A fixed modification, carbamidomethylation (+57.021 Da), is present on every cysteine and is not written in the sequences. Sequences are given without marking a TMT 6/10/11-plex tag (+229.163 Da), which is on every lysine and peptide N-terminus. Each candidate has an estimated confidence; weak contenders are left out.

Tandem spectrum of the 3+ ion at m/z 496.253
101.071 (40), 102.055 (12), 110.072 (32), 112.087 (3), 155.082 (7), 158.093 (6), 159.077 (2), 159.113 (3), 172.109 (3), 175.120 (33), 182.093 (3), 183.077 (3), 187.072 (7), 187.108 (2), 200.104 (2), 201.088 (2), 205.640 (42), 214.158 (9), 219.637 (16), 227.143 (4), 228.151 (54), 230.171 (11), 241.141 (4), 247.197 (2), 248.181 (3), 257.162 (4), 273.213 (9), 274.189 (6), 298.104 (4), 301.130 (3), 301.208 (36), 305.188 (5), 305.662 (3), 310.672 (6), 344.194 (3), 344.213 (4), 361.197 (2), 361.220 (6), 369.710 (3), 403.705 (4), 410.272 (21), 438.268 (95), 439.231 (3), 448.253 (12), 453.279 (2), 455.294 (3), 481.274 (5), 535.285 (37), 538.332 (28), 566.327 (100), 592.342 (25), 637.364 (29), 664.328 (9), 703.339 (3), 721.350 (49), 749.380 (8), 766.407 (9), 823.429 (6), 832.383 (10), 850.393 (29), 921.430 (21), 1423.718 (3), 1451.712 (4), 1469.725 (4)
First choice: AHQAEGESSSVR - 0.99
Calculated mass: 1485.7375 Da | Explained intensity: 78% | Protein match: Centrosomal protein of 135 kDa (CEP135, Q66GS9) | Measured neutral mass: 1485.737 Da | Residues whose order the peaks leave open: none
Fragment assignments:
* 101.071 = imm(Q)
* 102.055 = imm(E)
* 110.072 = imm(H)
* 112.087 = imm(R-NH3)
* 158.093 = y1-NH3
* 159.077 = internal EG-CO
* 159.113 = internal SV-CO
* 172.109 = y3-H2O++
* 175.120 = y1
* 183.077 = internal AE-H2O
* 187.072 = internal EG
* 187.108 = internal SV
* 200.104 = internal QA
* 201.088 = internal AE
* 219.637 = b2++
* 230.171 = whole tag
* 257.162 = y2-NH3
* 273.213 = a1
* 274.189 = y2
* 301.208 = b1
* 310.672 = b4-NH3++
* 344.194 = y3-NH3
* 361.220 = y3
* 403.705 = b6-NH3++
* 410.272 = a2
* 438.268 = b2
* 448.253 = y4
* 535.285 = y5
* 538.332 = a3
* 566.327 = b3
* 637.364 = b4
* 664.328 = y6
* 703.339 = y7-H2O
* 721.350 = y7
* 749.380 = b5-NH3
* 766.407 = b5
* 823.429 = b6
* 832.383 = y8-H2O
* 850.393 = y8
* 921.430 = y9

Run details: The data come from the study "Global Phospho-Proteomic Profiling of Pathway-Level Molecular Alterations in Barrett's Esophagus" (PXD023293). Sample source (organism): Homo sapiens. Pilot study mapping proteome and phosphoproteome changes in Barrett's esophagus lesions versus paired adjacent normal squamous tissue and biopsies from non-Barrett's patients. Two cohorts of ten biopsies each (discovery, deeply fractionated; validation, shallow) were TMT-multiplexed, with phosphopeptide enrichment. Experimental condition: material: esophageal biopsy; multiplexed: Barrett's esophagus, paired adjacent normal and non-Barrett's control biopsies. Proteins were cut into peptides with trypsin. Acquisition instrument: Q Exactive HF-X. The peak lists were processed by MaxQuant, which moves fragments of known charge to their 1+ m/z.